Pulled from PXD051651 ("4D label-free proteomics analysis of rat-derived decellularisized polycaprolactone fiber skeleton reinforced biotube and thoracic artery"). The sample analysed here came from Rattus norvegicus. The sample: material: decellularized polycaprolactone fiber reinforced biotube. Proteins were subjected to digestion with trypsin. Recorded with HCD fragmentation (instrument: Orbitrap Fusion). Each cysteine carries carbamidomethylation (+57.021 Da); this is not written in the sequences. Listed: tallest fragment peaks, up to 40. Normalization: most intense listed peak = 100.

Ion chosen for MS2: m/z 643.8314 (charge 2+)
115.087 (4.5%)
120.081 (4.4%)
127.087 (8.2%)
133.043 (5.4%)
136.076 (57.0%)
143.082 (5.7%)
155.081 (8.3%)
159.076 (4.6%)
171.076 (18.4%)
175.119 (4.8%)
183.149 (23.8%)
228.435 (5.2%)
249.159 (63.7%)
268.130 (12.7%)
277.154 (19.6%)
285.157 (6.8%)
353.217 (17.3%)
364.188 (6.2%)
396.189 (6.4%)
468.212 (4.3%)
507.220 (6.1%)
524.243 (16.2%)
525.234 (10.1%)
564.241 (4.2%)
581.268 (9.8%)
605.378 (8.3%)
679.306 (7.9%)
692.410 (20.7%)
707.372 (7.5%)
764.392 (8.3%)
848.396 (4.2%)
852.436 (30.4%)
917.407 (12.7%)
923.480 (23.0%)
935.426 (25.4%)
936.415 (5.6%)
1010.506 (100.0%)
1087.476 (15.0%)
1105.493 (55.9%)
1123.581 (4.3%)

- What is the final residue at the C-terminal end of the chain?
  Residue: arginine (R).

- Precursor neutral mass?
  Applying (m/z − 1.00728) × 2 yields 1285.648 Da.

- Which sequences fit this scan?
  YLSACSGFLIR
ID confidence: 0.99

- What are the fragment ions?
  [(120.081, "immonium F"), (133.043, "immonium C(cam)"), (136.076, "immonium Y"), (159.076, "SA internal"), (175.119, "y1"), (249.159, "a2"), (277.154, "b2"), (364.188, "b3"), (605.378, "y5"), (692.410, "y6"), (852.436, "y7"), (923.480, "y8"), (1010.506, "y9"), (1123.581, "y10")]